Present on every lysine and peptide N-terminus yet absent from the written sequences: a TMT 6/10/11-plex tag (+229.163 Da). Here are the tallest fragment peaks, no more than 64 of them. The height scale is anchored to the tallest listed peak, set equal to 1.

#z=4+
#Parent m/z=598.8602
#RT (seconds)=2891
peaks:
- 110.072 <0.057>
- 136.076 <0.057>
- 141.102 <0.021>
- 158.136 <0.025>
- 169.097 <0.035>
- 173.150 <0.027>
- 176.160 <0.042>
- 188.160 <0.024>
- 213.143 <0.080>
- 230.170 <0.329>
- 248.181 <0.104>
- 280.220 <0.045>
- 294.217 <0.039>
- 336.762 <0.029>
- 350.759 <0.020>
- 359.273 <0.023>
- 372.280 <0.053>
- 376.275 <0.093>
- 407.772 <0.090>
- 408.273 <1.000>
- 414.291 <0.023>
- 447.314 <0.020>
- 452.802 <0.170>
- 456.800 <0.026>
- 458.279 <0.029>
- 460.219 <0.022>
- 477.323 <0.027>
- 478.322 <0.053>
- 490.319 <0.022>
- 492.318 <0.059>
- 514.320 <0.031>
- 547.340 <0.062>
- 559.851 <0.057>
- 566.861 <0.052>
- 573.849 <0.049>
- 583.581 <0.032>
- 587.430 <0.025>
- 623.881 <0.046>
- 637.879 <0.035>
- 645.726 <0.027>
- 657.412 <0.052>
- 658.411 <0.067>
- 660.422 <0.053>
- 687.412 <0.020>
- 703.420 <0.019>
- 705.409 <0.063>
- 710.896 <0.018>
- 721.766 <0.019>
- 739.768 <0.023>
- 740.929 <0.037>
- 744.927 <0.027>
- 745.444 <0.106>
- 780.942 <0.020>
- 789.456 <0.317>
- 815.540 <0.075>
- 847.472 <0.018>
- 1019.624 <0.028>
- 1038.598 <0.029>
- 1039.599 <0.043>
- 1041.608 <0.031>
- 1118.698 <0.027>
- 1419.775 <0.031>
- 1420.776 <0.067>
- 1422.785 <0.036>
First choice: KLDPAYQVDKGNK (almost certain, 99%)
Chemical formula: C97[13C]16H186N22[15N]4O29 | Calculated mass: 2391.4297 Da | Explained intensity: 65% | Bonds covered: 12 of 12 | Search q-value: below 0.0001 | From protein: Myosin-binding protein C, fast-type (MYBPC2, A0A3Q2KR66) | Taxon: Equus caballus | Order not fixed by the main ion series: none
Peak identities: 376.275 (y1 +K), 490.319 (y2 +N), 547.340 (y3 +G), 452.802 (y4^2+ +K), 1019.624 (y5 +D), 1118.698 (y6 +V), 559.851 (y6^2+), 623.881 (y7^2+ +Q), 705.409 (y8^2+ +Y), 740.929 (y9^2+ +A), 789.456 (y10^2+ +P), 587.430 (b1 +K), 294.217 (b1^2+), 350.759 (b2^2+ +L), 815.540 (b3 +D), 408.273 (b3^2+), 456.800 (b4^2+ +P), 492.318 (b5^2+ +A), 573.849 (b6^2+ +Y), 637.879 (b7^2+ +Q), 687.412 (b8^2+ +V), 744.927 (b9^2+ +D), 780.942 (y10-NH3^2+), 141.102 (internal PA-CO), 169.097 (internal PA), 460.219 (internal PAYQ), 136.076 (Y immonium), 230.170 (whole tag)

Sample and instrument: Taxon: Equus caballus. Conditions of this sample: strain: Warmblood; material: gluteus medius muscle; mixed groups: myofibrillar myopathy and control horses in one TMT10 set; extract: RIPA buffer protein extract, tryptic peptides. Protein cleavage by trypsin. Acquisition instrument: Q Exactive HF.